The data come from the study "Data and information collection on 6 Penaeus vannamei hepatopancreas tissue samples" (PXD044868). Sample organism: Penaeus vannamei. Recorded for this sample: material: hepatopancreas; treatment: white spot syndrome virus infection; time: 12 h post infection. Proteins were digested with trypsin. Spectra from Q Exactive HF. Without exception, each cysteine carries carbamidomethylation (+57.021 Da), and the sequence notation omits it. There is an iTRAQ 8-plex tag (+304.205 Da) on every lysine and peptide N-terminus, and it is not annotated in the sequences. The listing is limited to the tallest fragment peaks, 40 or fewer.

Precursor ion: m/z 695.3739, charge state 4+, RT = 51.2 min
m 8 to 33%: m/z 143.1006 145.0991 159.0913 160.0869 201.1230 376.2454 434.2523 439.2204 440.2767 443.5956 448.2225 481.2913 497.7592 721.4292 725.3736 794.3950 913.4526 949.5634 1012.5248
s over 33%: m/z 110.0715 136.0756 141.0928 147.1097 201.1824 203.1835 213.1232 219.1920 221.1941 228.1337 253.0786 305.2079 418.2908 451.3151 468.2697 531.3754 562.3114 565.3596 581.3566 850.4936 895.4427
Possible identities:
#1 AADYSTVVQFSNIEVGDLNK [fairly confident, 90%]
Molecular formula: C109[13C]14H196N30[15N]2O40
Error: -1.2 ppm
Share of listed intensity explained: 35%
Backbone bonds with an ion: 9 of 19
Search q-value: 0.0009
Precursor neutral mass: 2777.466 Da
Stretches of unproven order: A2-D3, S5-T6, V8-E14, G16-L18
Peak labels: 451.3151: y1; 565.3596: y2; 850.4936: y5; 949.5634: y6; 376.2454: b1; 562.3114: b3; 725.3736: b4; 913.4526: b6; 1012.5248: b7; 794.3950: b5-H2O; 895.4427: b6-H2O; 136.0756: immonium Y